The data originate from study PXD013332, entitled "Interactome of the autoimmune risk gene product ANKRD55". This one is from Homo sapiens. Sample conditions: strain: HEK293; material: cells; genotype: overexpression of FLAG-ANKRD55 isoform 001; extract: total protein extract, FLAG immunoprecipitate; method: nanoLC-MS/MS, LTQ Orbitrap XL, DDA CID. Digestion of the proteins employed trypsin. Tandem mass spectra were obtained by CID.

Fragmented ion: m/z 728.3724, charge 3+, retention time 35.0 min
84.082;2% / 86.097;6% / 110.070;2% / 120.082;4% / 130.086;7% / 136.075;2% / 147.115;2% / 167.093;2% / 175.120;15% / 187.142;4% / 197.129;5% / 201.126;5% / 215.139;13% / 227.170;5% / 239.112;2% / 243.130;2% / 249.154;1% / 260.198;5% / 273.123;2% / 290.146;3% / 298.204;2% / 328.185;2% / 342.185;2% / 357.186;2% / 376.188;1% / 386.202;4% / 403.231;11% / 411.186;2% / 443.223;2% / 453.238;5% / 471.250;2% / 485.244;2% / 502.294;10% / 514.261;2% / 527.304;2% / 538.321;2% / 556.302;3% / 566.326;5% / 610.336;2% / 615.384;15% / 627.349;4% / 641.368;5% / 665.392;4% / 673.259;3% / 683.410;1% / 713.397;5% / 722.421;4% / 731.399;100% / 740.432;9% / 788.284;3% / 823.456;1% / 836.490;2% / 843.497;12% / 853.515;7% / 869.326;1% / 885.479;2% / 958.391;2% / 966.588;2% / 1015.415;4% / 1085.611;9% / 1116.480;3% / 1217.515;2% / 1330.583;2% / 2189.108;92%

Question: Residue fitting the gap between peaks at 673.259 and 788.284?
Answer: Gap: 115.025 | Match: aspartate (D) | Residue mass: 115.027

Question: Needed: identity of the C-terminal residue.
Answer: K (lysine).

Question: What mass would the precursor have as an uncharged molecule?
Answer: Evaluating 3 × (m/z − 1.00728) gives 2182.095 Da.

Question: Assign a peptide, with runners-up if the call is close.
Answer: ILATGANVILTTGGIDDM[Oxidation]C[Trioxidation]LK
Match probability: 90%

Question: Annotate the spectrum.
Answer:
84.08: imm K-NH3
86.10: imm L/I
130.09: y1-NH3
147.12: y1
260.20: y2
411.19: y3
641.37: b7
673.26: y5
722.42: b8-H2O
740.43: b8
788.28: y6
836.49: b9-NH3
853.52: b9
958.39: y8
966.59: b10
1015.42: y9
1116.48: y10
1217.52: y11
1330.58: y12